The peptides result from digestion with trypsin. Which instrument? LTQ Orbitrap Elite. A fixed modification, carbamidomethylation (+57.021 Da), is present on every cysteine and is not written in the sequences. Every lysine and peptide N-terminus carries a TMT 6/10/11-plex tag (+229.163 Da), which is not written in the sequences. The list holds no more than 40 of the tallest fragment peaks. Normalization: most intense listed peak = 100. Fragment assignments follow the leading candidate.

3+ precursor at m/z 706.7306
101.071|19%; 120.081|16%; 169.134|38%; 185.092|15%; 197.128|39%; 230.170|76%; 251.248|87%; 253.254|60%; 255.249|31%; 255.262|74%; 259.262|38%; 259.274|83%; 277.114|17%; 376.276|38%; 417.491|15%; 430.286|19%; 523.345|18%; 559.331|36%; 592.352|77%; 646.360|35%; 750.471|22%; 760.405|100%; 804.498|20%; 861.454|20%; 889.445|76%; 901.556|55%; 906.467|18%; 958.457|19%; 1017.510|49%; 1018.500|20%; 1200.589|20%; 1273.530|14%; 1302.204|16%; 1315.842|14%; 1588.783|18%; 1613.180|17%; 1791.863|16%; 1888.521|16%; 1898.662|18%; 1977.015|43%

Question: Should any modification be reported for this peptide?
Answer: No, none.

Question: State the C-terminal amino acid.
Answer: Residue: lysine (K).

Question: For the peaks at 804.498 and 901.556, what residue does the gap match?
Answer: Gap 97.058: proline (P), residue mass 97.053.

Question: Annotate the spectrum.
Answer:
| m/z | ion |
|---|---|
| 376.276 | y1 |
| 592.352 | y3 |
| 804.498 | y5 |
| 901.556 | y6 |
| 430.286 | b2 |
| 559.331 | b3 |
| 646.360 | b4 |
| 760.405 | b5 |
| 889.445 | b6 |
| 1017.510 | b7 |
| 1200.589 | b9-NH3 |
| 861.454 | a6 |
| 101.071 | imm Q |
| 230.170 | tag ion |

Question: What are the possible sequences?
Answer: LSESNEQISPVLSEK, probability 99%